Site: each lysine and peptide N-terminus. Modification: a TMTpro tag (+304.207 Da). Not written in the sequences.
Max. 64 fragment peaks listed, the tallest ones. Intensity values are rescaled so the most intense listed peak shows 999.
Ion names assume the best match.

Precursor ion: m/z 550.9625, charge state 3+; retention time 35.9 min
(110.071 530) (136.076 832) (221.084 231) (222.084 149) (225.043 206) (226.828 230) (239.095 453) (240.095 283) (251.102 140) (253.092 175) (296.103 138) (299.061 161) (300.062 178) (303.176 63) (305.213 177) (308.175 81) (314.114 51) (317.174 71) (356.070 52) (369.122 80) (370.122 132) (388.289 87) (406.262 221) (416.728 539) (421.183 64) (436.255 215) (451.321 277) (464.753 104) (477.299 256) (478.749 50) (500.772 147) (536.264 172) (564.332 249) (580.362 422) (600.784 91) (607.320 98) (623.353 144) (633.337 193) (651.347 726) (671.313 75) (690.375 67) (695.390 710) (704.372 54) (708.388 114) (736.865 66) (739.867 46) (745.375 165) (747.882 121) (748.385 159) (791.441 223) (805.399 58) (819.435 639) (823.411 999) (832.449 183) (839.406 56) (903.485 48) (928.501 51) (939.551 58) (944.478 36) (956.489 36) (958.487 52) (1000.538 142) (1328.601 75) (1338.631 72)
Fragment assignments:
y1	451.321
y2	580.362
y3	695.390
y4	832.449
y4++	416.728
y5	903.485
y6	1000.538
y6++	500.772
b1	436.255
b3	651.347
b5	819.435
b6	956.489
b6++	478.749
b7++	536.264
b8++	600.784
b3-H2O	633.337
a3	623.353
a5	791.441
a6	928.501
internal HD	253.092
internal PAHD	421.183
H immonium	110.071
cleaved tag	305.213
Top candidate: MNTPAHDEK (prob. 99%)
Calculated monoisotopic mass: 1649.8692 Da
Matched intensity: 47%
Cleavages seen: 7 of 8
Protein match: tRNA-specific adenosine deaminase (tadA, Q6MR63)
Position in protein: 1-9
Protein's organism: Bdellovibrio bacteriovorus
Measured neutral mass: 1649.866 Da
Residues whose order the peaks leave open: N2-T3

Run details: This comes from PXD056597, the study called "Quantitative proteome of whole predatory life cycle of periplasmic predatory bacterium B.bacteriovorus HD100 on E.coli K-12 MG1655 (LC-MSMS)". The sample derives from Bdellovibrio bacteriovorus HD100. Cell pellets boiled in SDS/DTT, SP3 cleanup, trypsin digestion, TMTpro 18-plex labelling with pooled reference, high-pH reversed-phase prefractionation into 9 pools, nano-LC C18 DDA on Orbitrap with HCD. Recorded for this sample: strain: HD100 and K-12 MG1655; material: cell pellet; genotype: wild type; medium: Ca/HEPES buffer. Proteolysis: trypsin. The experiment used Orbitrap Fusion Lumos as its mass spectrometer.